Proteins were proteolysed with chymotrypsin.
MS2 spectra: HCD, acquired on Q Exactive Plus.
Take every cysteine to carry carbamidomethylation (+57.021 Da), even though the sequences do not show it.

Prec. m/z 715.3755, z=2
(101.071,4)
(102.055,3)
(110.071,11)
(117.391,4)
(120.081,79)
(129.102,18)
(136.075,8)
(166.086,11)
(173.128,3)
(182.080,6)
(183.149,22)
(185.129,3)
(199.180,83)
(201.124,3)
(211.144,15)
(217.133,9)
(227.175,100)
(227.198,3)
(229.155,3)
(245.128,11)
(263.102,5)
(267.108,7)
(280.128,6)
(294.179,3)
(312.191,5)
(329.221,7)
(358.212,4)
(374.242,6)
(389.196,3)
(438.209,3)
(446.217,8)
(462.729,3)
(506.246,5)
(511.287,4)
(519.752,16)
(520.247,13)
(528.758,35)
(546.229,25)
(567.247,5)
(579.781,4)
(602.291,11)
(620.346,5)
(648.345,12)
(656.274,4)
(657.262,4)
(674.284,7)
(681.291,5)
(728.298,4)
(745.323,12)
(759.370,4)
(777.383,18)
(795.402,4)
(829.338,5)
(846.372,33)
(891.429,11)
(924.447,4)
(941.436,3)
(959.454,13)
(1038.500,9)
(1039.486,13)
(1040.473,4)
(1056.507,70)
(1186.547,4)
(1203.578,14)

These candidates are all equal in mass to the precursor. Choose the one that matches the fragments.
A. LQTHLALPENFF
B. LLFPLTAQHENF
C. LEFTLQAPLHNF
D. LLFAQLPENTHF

LLFPLTAQHENF, candidate B. Totals of matched b and y ions: 1 for A, 13 for B, 2 for C and 7 for D.

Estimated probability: 0.99
Assignments: b2 = 227.175; a2 = 199.180; immonium F = 120.081; y9 = 1056.507; y9^2 = 528.758; y7 = 846.372; y4 = 546.229; int(PL-CO) = 183.149; y9-H2O^2 = 519.752; int(PL) = 211.144; y10 = 1203.578; y9-NH3^2 = 520.247; y8 = 959.454; y9-NH3 = 1039.486; y6 = 745.323; int(PLTAQH) = 648.345; int(FP) = 245.128; immonium H = 110.071; y10^2 = 602.291; y1 = 166.086; y9-H2O = 1038.500; int(FP-CO) = 217.133; int(HE) = 267.108; y5 = 674.284; y2 = 280.128; b3 = 374.242; int(PLT) = 312.191; y7-NH3 = 829.338; y2-NH3 = 263.102; int(LFP) = 358.212; y5-NH3 = 657.262; immonium Q = 101.071; int(PLTAQ) = 511.287; y5-H2O = 656.274; y6-NH3 = 728.298; y10-NH3 = 1186.547; int(PLT-H2O) = 294.179; int(TAQH) = 438.209; immonium E = 102.055; y8-H2O = 941.436